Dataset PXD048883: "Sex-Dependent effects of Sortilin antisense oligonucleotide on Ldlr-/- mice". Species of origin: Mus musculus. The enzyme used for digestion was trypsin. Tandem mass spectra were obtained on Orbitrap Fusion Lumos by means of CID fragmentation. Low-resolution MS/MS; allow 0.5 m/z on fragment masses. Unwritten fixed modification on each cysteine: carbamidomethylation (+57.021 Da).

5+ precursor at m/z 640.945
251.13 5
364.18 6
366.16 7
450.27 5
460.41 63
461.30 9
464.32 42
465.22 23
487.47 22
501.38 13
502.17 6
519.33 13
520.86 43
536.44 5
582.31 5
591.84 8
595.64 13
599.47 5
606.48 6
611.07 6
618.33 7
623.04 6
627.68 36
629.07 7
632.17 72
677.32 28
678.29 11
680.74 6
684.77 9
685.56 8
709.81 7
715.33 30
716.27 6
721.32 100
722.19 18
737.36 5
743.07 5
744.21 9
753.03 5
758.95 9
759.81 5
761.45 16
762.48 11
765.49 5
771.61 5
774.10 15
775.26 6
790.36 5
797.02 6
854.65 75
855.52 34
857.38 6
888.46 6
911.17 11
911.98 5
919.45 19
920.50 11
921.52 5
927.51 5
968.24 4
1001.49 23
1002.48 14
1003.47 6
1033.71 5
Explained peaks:
- 366.16: b3
- 464.32: b8 2+
- 501.38: y5-H2O
- 519.33: y5
- 520.86: b9 2+
- 632.17: y6
- 677.32: b6
- 678.29: b6 isotope
- 721.32: y19 3+
- 758.95: y20 3+
- 761.45: y7
- 774.10: y14 2+
- 790.36: b7
- 927.51: b8
- 968.24: y17 2+
- 1001.49: b17 2+
Call: DLHVPDLHIPEFQLPHLSHTIEIPAFGK (prob. 0.99)
Calculated monoisotopic mass: 3199.6819 Da
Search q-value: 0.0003
Protein's organism: Mus musculus
Precursor neutral mass: 3199.689 Da
Residues the ladder does not order: D1-H3, V4-D6, P10-E11, F12-L14, P15-L17, S18-I21, P24-K28